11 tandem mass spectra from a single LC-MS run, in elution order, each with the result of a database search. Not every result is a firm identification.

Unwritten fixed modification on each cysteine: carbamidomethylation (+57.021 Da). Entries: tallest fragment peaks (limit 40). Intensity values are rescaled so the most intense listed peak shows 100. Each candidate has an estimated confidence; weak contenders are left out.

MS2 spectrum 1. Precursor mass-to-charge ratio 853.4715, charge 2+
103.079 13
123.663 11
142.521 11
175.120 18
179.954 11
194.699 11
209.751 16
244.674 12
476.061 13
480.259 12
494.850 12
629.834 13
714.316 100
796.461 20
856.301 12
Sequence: GTALHSSQKPAEPVKR
Estimated confidence: 60%
Not ruled out: anything else 40%
Observed mass: 1704.928 Da
Matched peaks: 175.120 = y1 | 796.461 = y7 | 480.259 = b5

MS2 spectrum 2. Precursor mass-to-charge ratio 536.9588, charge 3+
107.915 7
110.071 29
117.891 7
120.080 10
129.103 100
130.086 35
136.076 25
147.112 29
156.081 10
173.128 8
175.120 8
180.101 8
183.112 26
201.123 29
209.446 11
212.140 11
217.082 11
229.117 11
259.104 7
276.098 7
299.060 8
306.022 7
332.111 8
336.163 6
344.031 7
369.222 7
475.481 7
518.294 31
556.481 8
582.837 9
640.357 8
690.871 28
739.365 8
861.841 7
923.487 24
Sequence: LDTDLKNYKGNSIK
Estimated confidence: 90%
Bonds covered: 6 of 13; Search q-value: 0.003; Protein's organism: Homo sapiens; Observed mass: 1607.855 Da
Matched peaks: 147.112 = y1 | 518.294 = y5 | 923.487 = y8 | 582.837 = y10^2+ | 640.357 = y11^2+ | 690.871 = y12^2+ | 229.117 = b2 | 129.103 = y1-H2O | 130.086 = y1-NH3 | 201.123 = a2 | 217.082 = internal-DT | 259.104 = internal-GNS | 136.076 = imm. Y

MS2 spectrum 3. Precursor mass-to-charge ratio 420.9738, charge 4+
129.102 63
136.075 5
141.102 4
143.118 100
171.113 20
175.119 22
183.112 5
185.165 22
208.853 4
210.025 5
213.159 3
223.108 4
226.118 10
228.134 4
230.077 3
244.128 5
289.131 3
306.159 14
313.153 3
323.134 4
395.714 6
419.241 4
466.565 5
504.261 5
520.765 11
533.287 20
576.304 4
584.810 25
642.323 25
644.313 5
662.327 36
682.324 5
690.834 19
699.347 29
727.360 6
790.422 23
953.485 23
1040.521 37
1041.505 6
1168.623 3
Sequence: AVINDKSYKENIMR
Estimated confidence: 99%
Bonds covered: 12 of 13; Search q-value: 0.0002; Observed mass: 1679.866 Da
Matched peaks: 175.119 = y1 | 306.159 = y2 | 419.241 = y3 | 533.287 = y4 | 662.327 = y5 | 790.422 = y6 | 395.714 = y6^2+ | 953.485 = y7 | 1040.521 = y8 | 520.765 = y8^2+ | 1168.623 = y9 | 584.810 = y9^2+ | 642.323 = y10^2+ | 699.347 = y11^2+ | 466.565 = y11^3+ | 504.261 = y12^3+ | 171.113 = b2 | 289.131 = y2-NH3 | 644.313 = y5-H2O | 690.834 = y11-NH3^2+ | 143.118 = a2 | 185.165 = internal-VI-CO | 213.159 = internal-VI | 228.134 = internal-IN | 230.077 = internal-ND | 244.128 = internal-DK | 136.075 = imm. Y

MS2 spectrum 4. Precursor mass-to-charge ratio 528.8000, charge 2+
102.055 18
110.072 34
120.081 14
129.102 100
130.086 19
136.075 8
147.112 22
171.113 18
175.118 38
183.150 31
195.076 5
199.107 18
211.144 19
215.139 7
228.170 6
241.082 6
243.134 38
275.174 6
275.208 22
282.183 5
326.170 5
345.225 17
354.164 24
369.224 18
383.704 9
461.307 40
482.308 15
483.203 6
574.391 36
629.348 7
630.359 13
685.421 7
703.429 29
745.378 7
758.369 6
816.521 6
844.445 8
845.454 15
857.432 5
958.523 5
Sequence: [Gln->pyro-Glu]-QELELSVKK
Estimated confidence: 99%
Bonds covered: 6 of 8; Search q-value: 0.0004; Protein's organism: Homo sapiens; Observed mass: 1055.585 Da
Matched peaks: 147.112 = y1 | 275.208 = y2 | 461.307 = y4 | 574.391 = y5 | 703.429 = y6 | 816.521 = y7 | 241.082 = b2 | 354.164 = b3 | 483.203 = b4 | 129.102 = y1-H2O | 130.086 = y1-NH3 | 685.421 = y6-H2O | 326.170 = a3 | 102.055 = imm. E

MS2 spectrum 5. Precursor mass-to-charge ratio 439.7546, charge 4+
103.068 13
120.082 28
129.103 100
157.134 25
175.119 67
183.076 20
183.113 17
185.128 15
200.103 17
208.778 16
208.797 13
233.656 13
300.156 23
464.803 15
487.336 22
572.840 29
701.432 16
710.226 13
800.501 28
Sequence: AQLDAISEKVDVIAKR
Estimated confidence: 90%
Bonds covered: 7 of 15; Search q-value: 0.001; Protein's organism: Homo sapiens; Observed mass: 1754.989 Da
Matched peaks: 175.119 = y1 | 487.336 = y4 | 701.432 = y6 | 800.501 = y7 | 464.803 = y8^2+ | 572.840 = y10^2+ | 200.103 = b2 | 183.076 = b2-NH3 | 157.134 = internal-AI-CO | 185.128 = internal-AI | 300.156 = internal-LDA

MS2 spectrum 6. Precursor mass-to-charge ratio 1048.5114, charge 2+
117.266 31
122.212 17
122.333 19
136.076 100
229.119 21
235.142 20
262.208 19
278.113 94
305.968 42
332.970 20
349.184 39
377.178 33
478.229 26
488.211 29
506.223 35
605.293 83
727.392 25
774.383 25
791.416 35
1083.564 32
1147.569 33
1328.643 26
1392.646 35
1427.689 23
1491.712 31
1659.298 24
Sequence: GGYVEVVNMDAAVQQQM[Oxidation]LK
Estimated confidence: 90%
Bonds covered: 7 of 18; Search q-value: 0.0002; Protein's organism: Homo sapiens; Observed mass: 2095.008 Da
Matched peaks: 791.416 = y6 | 1147.569 = y10 | 1392.646 = y12 | 1491.712 = y13 | 278.113 = b3 | 377.178 = b4 | 506.223 = b5 | 605.293 = b6 | 774.383 = y6-NH3 | 488.211 = b5-H2O | 349.184 = a4 | 478.229 = a5 | 229.119 = internal-VE | 136.076 = imm. Y

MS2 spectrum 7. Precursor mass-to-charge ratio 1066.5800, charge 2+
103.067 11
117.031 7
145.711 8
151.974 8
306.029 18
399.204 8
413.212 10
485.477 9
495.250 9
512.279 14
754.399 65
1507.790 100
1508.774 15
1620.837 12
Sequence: IGNQVLPPGASLGNGLTPEAAR
Estimated confidence: 60%
Not ruled out: anything else 40%
Observed mass: 2131.145 Da
Matched peaks: 1507.790 = y16 | 754.399 = y16^2+ | 413.212 = b4 | 512.279 = b5 | 495.250 = b5-NH3

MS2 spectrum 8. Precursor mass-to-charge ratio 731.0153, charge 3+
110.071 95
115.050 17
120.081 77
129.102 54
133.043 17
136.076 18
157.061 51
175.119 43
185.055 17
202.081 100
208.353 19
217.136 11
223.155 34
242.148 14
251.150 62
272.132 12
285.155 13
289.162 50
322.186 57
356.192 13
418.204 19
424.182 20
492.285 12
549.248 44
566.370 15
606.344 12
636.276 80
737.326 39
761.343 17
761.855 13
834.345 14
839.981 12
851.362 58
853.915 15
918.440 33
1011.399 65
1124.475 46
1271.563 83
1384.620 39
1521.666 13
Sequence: SNNGLAIHIFLCNTSMENR
Estimated confidence: 99%
Bonds covered: 13 of 18; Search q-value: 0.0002; Protein's organism: Homo sapiens; Observed mass: 2190.024 Da
Matched peaks: 175.119 = y1 | 289.162 = y2 | 418.204 = y3 | 549.248 = y4 | 636.276 = y5 | 737.326 = y6 | 851.362 = y7 | 1011.399 = y8 | 1124.475 = y9 | 1271.563 = y10 | 1384.620 = y11 | 1521.666 = y12 | 761.343 = y12^2+ | 202.081 = b2 | 272.132 = y2-NH3 | 834.345 = y7-NH3 | 185.055 = b2-NH3 | 223.155 = internal-IH-CO | 242.148 = internal-GLA | 251.150 = internal-IH | 285.155 = internal-NGL | 322.186 = internal-AIH | 356.192 = internal-NGLA | 110.071 = imm. H | 120.081 = imm. F | 133.043 = imm. C(cam)

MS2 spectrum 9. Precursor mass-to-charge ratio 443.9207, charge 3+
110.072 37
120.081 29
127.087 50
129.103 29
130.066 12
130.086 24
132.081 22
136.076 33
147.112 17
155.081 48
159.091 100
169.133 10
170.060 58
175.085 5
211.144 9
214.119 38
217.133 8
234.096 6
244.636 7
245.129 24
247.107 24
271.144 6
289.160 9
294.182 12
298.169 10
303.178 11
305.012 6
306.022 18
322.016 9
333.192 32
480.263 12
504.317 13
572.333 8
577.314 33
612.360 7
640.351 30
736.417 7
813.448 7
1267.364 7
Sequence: WTRPVLPFWK
Estimated confidence: 99%
Bonds covered: 7 of 9; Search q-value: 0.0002; Protein's organism: Homo sapiens; Observed mass: 1328.740 Da
Matched peaks: 147.112 = y1 | 333.192 = y2 | 480.263 = y3 | 577.314 = y4 | 289.160 = y4^2+ | 572.333 = y9^2+ | 271.144 = b4^2+ | 640.351 = b5 | 129.103 = y1-H2O | 130.086 = y1-NH3 | 736.417 = b6-NH3 | 612.360 = a5 | 120.081 = imm. F | 159.091 = imm. W

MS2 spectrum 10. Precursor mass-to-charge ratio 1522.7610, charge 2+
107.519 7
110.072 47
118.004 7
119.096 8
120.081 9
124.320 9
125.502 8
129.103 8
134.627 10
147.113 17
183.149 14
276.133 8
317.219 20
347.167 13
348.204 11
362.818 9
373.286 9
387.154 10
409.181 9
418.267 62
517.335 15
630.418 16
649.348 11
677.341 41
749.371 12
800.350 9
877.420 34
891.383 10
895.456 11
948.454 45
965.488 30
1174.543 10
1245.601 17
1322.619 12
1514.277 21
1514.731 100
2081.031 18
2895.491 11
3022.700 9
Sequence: QFAPIHAEAPEFMEMSVEQEILVTGIK
Estimated confidence: 90%
Bonds covered: 8 of 26; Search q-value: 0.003; Protein's organism: Homo sapiens; Observed mass: 3043.507 Da
Matched peaks: 147.113 = y1 | 317.219 = y3 | 418.267 = y4 | 517.335 = y5 | 630.418 = y6 | 276.133 = b2 | 347.167 = b3 | 965.488 = b9 | 129.103 = y1-H2O | 677.341 = b6-NH3 | 877.420 = b8-NH3 | 948.454 = b9-NH3 | 1174.543 = b11-NH3 | 348.204 = internal-PIH | 387.154 = internal-EQE | 409.181 = internal-HAEA | 110.072 = imm. H | 120.081 = imm. F

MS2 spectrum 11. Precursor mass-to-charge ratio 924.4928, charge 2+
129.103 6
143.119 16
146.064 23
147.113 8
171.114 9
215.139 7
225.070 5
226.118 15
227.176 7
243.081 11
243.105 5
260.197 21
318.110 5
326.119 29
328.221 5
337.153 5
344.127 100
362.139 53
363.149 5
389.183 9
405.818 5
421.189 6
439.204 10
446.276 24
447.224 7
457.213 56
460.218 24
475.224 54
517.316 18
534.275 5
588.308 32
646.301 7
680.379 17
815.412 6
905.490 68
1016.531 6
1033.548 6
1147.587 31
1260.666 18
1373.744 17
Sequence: [Acetyl]-MSTLLINQPQYAWLK
Estimated confidence: 99%
Bonds covered: 11 of 14; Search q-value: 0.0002; Protein's organism: Homo sapiens; Observed mass: 1846.971 Da
Matched peaks: 147.113 = y1 | 260.197 = y2 | 446.276 = y3 | 517.316 = y4 | 680.379 = y5 | 905.490 = y7 | 1033.548 = y8 | 1147.587 = y9 | 1260.666 = y10 | 1373.744 = y11 | 362.139 = b3 | 475.224 = b4 | 588.308 = b5 | 129.103 = y1-H2O | 1016.531 = y8-NH3 | 243.081 = b2-H2O | 344.127 = b3-H2O | 457.213 = b4-H2O | 146.064 = a1 | 215.139 = internal-TL | 226.118 = internal-QP | 227.176 = internal-LL | 328.221 = internal-TLL | 389.183 = internal-PQY | 421.189 = internal-YAW | 460.218 = internal-PQYA | 534.275 = internal-YAWL | 646.301 = internal-PQYAW

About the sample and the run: The analysed material came from Homo sapiens. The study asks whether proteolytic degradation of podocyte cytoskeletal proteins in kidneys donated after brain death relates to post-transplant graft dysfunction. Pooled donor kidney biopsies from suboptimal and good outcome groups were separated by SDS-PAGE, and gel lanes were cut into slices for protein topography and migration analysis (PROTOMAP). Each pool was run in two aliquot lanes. Biopsies homogenised in RIPA with inhibitors; pools of five per outcome separated by SDS-PAGE, lanes cut into horizontal slices, in-gel reduction, alkylation and trypsin digestion; nano-UHPLC-MS/MS on Q Exactive HF, label-free. Sample conditions: run type: fraction series; material: kidney cortex biopsy, pooled; fraction: gel slice 13. The proteins were cleaved with trypsin. MS instrument: Q Exactive HF.